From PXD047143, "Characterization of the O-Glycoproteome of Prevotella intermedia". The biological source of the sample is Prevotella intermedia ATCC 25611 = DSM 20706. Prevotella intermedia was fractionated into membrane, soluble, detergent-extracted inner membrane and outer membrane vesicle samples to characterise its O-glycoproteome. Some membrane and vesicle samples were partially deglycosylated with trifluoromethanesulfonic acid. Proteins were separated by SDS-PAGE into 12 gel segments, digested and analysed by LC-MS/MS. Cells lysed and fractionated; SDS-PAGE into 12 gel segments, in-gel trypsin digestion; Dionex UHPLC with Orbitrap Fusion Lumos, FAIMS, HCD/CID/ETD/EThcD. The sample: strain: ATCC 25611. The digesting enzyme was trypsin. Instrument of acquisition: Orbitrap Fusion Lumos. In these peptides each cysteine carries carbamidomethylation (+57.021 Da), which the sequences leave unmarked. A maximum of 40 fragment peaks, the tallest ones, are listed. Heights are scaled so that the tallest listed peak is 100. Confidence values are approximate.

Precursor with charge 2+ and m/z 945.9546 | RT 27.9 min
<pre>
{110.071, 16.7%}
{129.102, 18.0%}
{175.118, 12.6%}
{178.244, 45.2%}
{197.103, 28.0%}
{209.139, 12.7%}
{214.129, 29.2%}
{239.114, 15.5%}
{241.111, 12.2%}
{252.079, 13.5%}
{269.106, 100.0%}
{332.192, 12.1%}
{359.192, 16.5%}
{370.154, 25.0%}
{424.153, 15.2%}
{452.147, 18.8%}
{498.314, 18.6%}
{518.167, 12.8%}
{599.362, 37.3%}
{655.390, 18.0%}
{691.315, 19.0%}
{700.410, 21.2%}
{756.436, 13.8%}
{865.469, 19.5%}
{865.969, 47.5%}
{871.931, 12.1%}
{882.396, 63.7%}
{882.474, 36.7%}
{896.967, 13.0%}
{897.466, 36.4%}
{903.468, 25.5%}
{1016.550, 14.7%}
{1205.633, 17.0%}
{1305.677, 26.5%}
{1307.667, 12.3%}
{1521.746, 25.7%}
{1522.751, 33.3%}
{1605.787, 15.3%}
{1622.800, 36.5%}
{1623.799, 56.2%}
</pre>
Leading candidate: MHTSETSTIVITHYDR (confidence 90%)
Modified residues: none
Formula: C80H127N23O28S
Monoisotopic mass: 1889.8942 Da
Precursor error: +0.3 ppm
Bonds covered: 7 of 15
Protein match: Fe-S cluster assembly ATPase SufC (sufC, A0A2D3NC24)
Position in protein: 191-206
Organism: Prevotella intermedia
Annotation:
175.118 y1
691.315 y5
903.468 y7
1016.550 y8
1305.677 y11
1521.746 y13
1622.800 y14
269.106 b2
370.154 b3
1605.787 y14-NH3
241.111 a2
110.071 imm(H)
1522.751 y13 13C
1623.799 y14 13C